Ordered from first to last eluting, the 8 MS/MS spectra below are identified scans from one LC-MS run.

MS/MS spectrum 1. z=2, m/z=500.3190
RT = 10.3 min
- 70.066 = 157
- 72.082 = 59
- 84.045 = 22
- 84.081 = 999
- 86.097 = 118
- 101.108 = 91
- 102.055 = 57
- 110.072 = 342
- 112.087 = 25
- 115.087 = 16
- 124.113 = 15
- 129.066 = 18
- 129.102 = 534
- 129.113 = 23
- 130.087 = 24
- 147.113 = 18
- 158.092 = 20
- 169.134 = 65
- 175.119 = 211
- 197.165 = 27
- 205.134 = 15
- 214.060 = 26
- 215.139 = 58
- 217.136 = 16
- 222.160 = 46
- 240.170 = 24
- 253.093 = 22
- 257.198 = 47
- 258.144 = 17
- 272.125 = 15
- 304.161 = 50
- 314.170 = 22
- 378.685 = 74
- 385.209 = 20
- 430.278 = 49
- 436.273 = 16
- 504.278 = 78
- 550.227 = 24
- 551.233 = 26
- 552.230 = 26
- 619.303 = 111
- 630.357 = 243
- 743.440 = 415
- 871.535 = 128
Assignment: KKIEAALAR
Match probability: 0.99
PTMs: none
Explained intensity: 58%
Peak identities: 84.05: imm(E-H2O), 84.08: imm(K-NH3), 86.10: imm(L/I), 101.11: a(1), 102.06: imm(E), 112.09: imm(R-NH3), 129.11: imm(R), 158.09: y(1)-NH3, 175.12: y(1), 240.17: b(2)-NH3, 257.20: b(2), 272.13: int. EAA, 314.17: int. IEA, 385.21: int. IEAA, 430.28: y(4), 436.27: y(8)++, 630.36: y(6), 743.44: y(7), 871.54: y(8)

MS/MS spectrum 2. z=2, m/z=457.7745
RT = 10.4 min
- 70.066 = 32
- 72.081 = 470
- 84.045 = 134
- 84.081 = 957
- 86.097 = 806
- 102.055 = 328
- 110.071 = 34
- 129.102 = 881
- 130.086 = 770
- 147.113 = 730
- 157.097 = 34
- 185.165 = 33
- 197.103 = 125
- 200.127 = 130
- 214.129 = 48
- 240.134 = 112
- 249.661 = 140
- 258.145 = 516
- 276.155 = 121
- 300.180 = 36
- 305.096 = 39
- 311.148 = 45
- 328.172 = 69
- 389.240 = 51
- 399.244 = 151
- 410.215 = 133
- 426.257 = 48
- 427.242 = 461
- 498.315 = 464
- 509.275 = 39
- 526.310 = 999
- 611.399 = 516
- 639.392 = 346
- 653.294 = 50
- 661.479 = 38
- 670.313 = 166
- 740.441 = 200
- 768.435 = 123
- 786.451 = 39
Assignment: GRNVVIEK
Match probability: 0.99
PTMs: none
Explained intensity: 91%
Peak identities: 72.08: imm(V), 84.05: imm(E-H2O), 84.08: imm(K-NH3), 86.10: imm(L/I), 102.06: imm(E), 129.10: y(1)-H2O, 130.09: y(1)-NH3, 147.11: y(1), 197.10: b(2)-NH3, 214.13: b(2), 258.15: y(2)-H2O, 276.16: y(2), 300.18: a(3), 311.15: b(3)-NH3, 328.17: b(3), 389.24: y(3), 399.24: a(4), 410.22: b(4)-NH3, 427.24: b(4), 498.32: a(5), 526.31: b(5), 611.40: a(6), 639.39: b(6), 740.44: a(7), 768.44: b(7)

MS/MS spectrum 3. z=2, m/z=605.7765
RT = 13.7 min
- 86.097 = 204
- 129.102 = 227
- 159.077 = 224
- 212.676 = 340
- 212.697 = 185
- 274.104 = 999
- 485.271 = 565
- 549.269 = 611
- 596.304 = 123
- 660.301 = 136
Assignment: TGDIM[+15.9949]QPGM[+15.9949]TK
Match probability: 0.90
PTMs: oxidation on M5 and oxidation on M9
Explained intensity: 82%
Peak identities: 86.10: imm(L/I), 129.10: y(1)-H2O, 159.08: b(2), 274.10: b(3), 485.27: y(5)-CH4SO, 549.27: y(5), 660.30: y(6)-NH3

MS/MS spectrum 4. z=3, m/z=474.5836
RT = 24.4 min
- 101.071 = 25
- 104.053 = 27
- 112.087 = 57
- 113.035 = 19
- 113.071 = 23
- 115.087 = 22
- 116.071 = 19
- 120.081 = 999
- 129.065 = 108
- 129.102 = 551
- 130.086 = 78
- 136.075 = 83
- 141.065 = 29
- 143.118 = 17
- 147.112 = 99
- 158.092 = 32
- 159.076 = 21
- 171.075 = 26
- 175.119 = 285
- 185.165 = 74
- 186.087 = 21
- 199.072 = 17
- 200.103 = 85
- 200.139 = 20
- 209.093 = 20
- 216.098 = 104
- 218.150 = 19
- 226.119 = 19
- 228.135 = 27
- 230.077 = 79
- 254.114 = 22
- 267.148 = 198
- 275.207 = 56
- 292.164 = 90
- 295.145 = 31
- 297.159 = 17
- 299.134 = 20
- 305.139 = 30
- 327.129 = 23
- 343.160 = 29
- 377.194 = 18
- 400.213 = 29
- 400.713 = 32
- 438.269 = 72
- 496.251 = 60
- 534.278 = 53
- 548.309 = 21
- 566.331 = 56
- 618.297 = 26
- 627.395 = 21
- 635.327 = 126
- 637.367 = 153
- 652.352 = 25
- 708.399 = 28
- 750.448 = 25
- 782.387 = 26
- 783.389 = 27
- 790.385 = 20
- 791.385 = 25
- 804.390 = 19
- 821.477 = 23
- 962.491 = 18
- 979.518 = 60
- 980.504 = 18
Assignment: TNAGVDNIAQYKK
Match probability: 0.99
PTMs: none
Explained intensity: 32%
Peak identities: 101.07: imm(Q), 129.10: y(1)-H2O, 130.09: y(1)-NH3, 136.08: imm(Y), 147.11: y(1), 199.07: b(2)-NH3, 216.10: b(2), 275.21: y(2), 327.13: b(4)-NH3, 438.27: y(3), 566.33: y(4), 637.37: y(5), 750.45: y(6), 962.49: y(8)-NH3, 979.52: y(8)

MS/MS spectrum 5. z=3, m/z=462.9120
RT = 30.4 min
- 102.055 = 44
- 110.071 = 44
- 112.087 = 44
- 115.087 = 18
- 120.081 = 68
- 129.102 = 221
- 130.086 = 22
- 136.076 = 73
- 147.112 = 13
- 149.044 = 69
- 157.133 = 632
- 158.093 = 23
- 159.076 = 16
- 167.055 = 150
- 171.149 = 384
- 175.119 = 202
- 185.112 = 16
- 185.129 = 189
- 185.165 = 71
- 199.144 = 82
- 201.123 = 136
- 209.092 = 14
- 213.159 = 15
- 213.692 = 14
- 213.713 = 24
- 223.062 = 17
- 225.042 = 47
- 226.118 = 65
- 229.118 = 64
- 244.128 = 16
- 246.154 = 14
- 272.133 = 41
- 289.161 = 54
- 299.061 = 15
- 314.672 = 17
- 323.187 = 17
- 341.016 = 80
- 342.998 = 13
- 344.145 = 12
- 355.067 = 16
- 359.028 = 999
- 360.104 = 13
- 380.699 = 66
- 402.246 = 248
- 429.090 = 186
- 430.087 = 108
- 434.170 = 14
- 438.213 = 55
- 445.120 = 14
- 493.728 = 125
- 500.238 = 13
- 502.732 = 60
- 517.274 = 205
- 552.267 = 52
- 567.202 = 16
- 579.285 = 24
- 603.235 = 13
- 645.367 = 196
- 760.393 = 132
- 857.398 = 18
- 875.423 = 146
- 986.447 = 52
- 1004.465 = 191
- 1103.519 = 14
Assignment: ALVVEDDKDLNR
Match probability: 0.99
PTMs: none
Explained intensity: 60%
Peak identities: 102.06: imm(E), 112.09: imm(R-NH3), 157.13: a(2), 158.09: y(1)-NH3, 171.15: int. VV-CO, 175.12: y(1), 185.13: b(2), 185.17: int. LV-CO, 199.14: int. VV, 201.12: int. VE-CO, 213.16: int. LV, 229.12: int. VE, 244.13: int. DK, 272.13: y(2)-NH3, 289.16: y(2), 314.67: y(5)-NH3++, 323.19: y(5)++, 344.15: int. VED, 360.10: int. EDD, 380.70: y(6)++, 402.25: y(3), 438.21: y(7)++, 493.73: y(8)-H2O++, 500.24: y(4)-NH3, 502.73: y(8)++, 517.27: y(4), 552.27: y(9)++, 645.37: y(5), 760.39: y(6), 857.40: y(7)-H2O, 875.42: y(7), 986.45: y(8)-H2O, 1004.47: y(8), 1103.52: y(9)

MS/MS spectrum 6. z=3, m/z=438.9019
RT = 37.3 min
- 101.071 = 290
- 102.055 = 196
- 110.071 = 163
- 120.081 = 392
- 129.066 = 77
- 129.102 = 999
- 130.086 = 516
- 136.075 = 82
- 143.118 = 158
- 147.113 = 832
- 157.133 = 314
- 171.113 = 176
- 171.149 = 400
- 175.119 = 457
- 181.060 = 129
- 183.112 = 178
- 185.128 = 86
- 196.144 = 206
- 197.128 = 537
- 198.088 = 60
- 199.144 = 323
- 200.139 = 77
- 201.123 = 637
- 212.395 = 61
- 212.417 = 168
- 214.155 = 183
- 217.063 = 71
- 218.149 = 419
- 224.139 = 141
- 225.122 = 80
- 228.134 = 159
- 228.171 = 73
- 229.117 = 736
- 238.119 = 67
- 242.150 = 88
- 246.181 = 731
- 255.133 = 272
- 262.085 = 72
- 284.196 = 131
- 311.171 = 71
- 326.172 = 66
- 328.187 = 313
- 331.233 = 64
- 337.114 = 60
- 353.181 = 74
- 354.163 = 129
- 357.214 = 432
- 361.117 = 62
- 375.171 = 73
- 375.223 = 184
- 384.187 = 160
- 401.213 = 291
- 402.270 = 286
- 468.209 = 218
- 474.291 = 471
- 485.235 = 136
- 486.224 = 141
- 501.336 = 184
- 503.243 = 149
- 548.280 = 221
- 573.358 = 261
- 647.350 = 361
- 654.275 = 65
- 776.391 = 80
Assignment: QLEDQGAVVEVK
Match probability: 0.99
PTMs: none
Explained intensity: 43%
Peak identities: 101.07: a(1), 102.06: imm(E), 129.10: y(1)-H2O, 130.09: y(1)-NH3, 147.11: y(1), 214.16: a(2), 224.14: b(2)-H2O, 225.12: b(2)-NH3, 228.13: int. GAV, 228.17: y(2)-H2O, 242.15: b(2), 246.18: y(2), 328.19: int. VVE, 353.18: b(3)-H2O, 354.16: b(3)-NH3, 357.21: y(3)-H2O, 375.22: y(3), 468.21: b(4)-H2O, 474.29: y(4), 486.22: b(4), 573.36: y(5), 654.28: b(6)-NH3

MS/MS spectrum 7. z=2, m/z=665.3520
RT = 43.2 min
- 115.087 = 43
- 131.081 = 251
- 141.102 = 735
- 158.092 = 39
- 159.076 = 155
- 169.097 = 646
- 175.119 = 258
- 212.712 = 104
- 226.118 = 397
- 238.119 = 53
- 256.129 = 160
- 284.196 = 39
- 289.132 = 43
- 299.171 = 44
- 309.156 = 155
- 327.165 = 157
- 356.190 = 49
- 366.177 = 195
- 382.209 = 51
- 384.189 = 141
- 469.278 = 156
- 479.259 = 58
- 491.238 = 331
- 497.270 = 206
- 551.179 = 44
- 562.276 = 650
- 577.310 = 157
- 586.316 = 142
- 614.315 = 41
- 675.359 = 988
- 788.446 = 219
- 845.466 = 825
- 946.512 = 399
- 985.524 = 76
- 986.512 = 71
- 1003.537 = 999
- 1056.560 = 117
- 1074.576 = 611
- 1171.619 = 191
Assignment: SAPAGTGIIAGGAMR
Match probability: 0.99
PTMs: none
Explained intensity: 95%
Peak identities: 131.08: a(2), 141.10: int. AP-CO, 158.09: y(1)-NH3, 159.08: b(2), 169.10: int. AP, 175.12: y(1), 226.12: int. PAG, 238.12: b(3)-H2O, 256.13: b(3), 284.20: int. GII, 289.13: y(2)-NH3, 299.17: a(4), 309.16: b(4)-H2O, 327.17: b(4), 356.19: a(5), 366.18: b(5)-H2O, 384.19: b(5), 491.24: y(5), 497.27: int. PAGTGI, 562.28: y(6), 577.31: y(13)-H2O++, 586.32: y(13)++, 675.36: y(7), 788.45: y(8), 845.47: y(9), 946.51: y(10), 985.52: y(11)-H2O, 986.51: y(11)-NH3, 1003.54: y(11), 1056.56: y(12)-H2O, 1074.58: y(12), 1171.62: y(13)

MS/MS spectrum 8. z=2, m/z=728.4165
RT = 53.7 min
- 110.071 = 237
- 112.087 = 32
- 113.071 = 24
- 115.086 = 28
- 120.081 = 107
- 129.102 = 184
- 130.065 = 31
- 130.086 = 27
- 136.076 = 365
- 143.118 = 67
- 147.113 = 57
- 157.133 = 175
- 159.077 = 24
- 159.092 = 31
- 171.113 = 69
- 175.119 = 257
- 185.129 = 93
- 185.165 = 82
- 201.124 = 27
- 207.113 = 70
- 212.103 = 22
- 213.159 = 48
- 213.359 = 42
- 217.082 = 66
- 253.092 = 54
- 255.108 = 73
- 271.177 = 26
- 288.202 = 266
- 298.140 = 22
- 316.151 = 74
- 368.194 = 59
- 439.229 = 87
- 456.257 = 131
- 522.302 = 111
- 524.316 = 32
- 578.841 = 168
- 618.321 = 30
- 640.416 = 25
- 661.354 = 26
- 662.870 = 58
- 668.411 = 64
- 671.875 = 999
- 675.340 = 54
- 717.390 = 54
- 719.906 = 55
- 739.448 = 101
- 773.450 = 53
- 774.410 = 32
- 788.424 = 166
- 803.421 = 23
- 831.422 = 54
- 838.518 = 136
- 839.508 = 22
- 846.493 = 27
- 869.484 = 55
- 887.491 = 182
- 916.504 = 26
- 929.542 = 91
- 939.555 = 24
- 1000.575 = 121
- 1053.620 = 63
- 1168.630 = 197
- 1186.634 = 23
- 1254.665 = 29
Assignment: ALDRLVAVTNERV
Match probability: 0.99
PTMs: none
Explained intensity: 30%
Peak identities: 112.09: imm(R-NH3), 157.13: a(2), 185.13: b(2), 439.23: b(4)-NH3, 456.26: b(4), 578.84: y(10)++, 618.32: y(5), 640.42: a(6), 661.35: b(12)-NH3++, 668.41: b(6), 717.39: y(6), 719.91: parent-NH3++, 739.45: b(7), 788.42: y(7), 838.52: b(8), 869.48: y(8)-H2O, 887.49: y(8), 939.56: b(9), 1000.58: y(9), 1053.62: b(10), 1254.67: y(11)-NH3

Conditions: The origin of the sample is Hyphomicrobium sp. MC8b. Sample conditions: strain: MC8b; material: cells; medium: mineral minimal medium; time: exponential phase; genome: PRJEB40967. For digestion, trypsin was used. The spectra were recorded on Q Exactive HF.